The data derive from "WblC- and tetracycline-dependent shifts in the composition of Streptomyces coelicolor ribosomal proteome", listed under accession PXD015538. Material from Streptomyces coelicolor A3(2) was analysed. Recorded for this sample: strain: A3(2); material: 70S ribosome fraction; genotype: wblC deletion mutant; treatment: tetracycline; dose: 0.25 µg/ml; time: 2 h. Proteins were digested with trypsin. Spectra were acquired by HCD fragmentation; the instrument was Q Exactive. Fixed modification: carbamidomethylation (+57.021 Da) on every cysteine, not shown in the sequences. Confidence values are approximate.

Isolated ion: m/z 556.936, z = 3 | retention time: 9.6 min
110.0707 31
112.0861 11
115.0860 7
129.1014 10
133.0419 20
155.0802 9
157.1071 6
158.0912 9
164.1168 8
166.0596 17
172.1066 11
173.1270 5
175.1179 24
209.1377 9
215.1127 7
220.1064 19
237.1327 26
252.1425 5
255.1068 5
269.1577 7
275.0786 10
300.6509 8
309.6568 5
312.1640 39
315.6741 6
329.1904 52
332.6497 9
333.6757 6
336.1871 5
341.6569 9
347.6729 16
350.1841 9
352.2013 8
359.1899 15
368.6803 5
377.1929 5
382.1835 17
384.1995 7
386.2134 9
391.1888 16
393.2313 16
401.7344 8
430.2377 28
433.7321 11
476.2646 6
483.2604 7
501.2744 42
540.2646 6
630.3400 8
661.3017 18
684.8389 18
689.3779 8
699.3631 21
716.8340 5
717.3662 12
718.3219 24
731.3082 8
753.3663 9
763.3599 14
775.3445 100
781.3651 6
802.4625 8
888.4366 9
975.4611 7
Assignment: VHRM[Oxidation]PGSIGGCATPGR (confident, 99%)
Modifications: oxidation on M4
Elemental formula: C67H113N25O21S2
Explained intensity: 68%
Bond coverage: 12 of 15
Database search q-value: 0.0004
Species: Streptomyces coelicolor
Peak identities: 175.1179 -> y1; 329.1904 -> y3; 430.2377 -> y4; 501.2744 -> y5; 661.3017 -> y6; 718.3219 -> y7; 775.3445 -> y8; 888.4366 -> y9; 975.4611 -> y10; 716.8340 -> y14++; 237.1327 -> b2; 393.2313 -> b3; 540.2646 -> b4; 347.6729 -> b6++; 781.3651 -> b7; 391.1888 -> b7++; 157.1071 -> y1-H2O; 158.0912 -> y1-NH3; 215.1127 -> y2-NH3; 312.1640 -> y3-NH3; 483.2604 -> y5-H2O; 684.8389 -> y14-CH4SO++; 630.3400 -> b6-CH4SO; 763.3599 -> b7-H2O; 382.1835 -> b7-H2O++; 209.1377 -> a2; 155.0802 -> int. PG; 275.0786 -> int. GGC; 110.0707 -> immonium H; 112.0861 -> immonium R-NH3; 133.0419 -> immonium C(cam)